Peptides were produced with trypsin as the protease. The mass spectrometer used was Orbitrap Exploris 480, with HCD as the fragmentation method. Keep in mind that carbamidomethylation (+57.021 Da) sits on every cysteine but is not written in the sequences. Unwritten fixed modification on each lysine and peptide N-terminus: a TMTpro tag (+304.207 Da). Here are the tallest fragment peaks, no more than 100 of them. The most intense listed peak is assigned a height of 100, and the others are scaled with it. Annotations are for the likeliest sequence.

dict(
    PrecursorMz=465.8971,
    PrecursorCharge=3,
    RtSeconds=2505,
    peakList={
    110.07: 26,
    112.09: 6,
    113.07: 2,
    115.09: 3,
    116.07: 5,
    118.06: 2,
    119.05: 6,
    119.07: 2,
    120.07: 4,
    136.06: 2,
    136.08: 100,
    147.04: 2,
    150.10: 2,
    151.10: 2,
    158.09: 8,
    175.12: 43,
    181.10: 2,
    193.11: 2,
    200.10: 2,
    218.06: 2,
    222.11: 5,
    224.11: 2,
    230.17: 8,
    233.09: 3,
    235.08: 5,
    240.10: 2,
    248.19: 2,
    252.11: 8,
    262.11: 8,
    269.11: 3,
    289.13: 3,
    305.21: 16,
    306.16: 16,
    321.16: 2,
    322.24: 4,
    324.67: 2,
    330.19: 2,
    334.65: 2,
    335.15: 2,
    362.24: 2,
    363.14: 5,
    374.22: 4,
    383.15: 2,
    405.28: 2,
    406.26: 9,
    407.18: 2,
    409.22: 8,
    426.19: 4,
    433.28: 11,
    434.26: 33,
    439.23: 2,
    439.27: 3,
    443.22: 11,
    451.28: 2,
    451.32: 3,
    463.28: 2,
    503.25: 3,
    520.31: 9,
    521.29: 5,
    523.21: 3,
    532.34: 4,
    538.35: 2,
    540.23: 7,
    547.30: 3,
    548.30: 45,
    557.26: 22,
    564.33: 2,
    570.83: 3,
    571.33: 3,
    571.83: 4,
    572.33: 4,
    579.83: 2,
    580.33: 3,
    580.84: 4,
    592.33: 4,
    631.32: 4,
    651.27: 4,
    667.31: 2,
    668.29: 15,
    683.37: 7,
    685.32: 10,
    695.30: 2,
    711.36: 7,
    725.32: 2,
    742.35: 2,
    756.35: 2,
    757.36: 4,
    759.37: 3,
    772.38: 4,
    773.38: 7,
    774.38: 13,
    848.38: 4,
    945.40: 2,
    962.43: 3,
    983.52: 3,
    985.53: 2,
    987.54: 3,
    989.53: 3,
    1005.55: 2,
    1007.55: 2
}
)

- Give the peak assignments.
  175.12 = y1, 306.16 = y2, 443.22 = y3, 222.11 = y3(2+), 557.26 = y4, 685.32 = y5, 848.38 = y6, 962.43 = y7, 434.26 = b1, 548.30 = b2, 711.36 = b3, 158.09 = y1-NH3, 289.13 = y2-NH3, 426.19 = y3-NH3, 540.23 = y4-NH3, 668.29 = y5-NH3, 334.65 = y5-NH3(2+), 945.40 = y7-NH3, 406.26 = a1, 520.31 = a2, 683.37 = a3, 224.11 = internal NH-CO, 252.11 = internal NH, 269.11 = internal HM, 383.15 = internal NHM, 110.07 = imm(H), 112.09 = imm(R-NH3), 136.08 = imm(Y), 305.21 = cleaved tag

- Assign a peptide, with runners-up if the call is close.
  ENYQNHMR, probability 99%

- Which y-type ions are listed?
  y1, y2, y3, y4, y5, y6 and y7.

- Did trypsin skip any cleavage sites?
  Count: 0.

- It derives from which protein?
  Nebulin-related-anchoring protein (NRAP, Q86VF7), residues 410 to 417.